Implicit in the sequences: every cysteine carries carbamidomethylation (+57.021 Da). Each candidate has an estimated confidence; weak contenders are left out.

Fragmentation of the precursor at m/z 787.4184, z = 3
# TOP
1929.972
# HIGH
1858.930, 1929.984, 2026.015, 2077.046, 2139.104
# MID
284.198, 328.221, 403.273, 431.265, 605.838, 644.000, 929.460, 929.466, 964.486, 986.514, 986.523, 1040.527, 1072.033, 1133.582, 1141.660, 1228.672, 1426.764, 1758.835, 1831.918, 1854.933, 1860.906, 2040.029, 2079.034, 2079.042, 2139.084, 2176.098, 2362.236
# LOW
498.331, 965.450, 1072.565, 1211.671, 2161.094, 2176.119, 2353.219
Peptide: IAVFPGSFDPITLGHYDIIER 0.60; alternatively anything else 0.40
Peak assignments: 1929.972: y17 | 2077.046: y18 | 2176.098: y19 | 403.273: a4 | 431.265: b4 | 284.198: b3 | 1426.764: y12 | 1758.835: y15-NH3 | 328.221: int(ITL)

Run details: The sample was sourced from Chryseobacterium nematophagum. The sample: material: culture supernatant (secreted proteins); genotype: wild type; time: overnight culture; extract: TCA precipitation. The digesting enzyme was trypsin. What were the spectra measured on? timsTOF HT.